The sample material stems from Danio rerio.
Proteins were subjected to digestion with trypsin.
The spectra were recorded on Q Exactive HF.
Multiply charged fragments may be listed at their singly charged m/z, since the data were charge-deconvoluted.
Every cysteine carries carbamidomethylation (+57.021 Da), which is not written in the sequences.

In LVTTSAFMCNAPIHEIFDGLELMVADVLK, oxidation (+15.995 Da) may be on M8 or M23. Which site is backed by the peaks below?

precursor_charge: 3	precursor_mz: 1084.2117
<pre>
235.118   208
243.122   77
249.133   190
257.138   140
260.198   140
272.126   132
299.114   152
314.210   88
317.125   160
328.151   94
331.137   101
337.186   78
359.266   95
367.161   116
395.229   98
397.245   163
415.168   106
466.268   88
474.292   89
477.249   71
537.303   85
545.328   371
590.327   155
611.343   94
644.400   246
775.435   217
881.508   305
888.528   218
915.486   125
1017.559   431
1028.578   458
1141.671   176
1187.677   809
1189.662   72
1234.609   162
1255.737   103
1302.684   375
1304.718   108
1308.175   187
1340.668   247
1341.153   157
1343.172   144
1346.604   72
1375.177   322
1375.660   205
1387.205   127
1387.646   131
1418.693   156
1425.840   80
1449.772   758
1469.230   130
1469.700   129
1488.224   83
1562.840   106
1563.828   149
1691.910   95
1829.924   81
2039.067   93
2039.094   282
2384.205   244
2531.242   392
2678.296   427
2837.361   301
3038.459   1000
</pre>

The modification must be on M8, not on M23, to fit y9 at 1017.559, y11 at 1187.677 and y13 at 1449.772. M8 carries the modification: LVTTSAFM(ox)CNAPIHEIFDGLELMVADVLK.

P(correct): 99%
Peaks accounted for:
260.198  y2
359.266  y3
474.292  y4
545.328  y5
644.400  y6
775.435  y7
888.528  y8
1017.559  y9
1187.677  y11
1302.684  y12
1449.772  y13
1562.840  y14
1691.910  y15
2039.094  y18
2384.205  y21
2531.242  y22
2678.296  y23
1375.177  y24++
1418.693  y25++
1469.230  y26++
3038.459  y27
314.210  b3
1343.172  y24-CH4SO++
397.245  b4-H2O
477.249  internal PIHE
590.327  internal PIHEI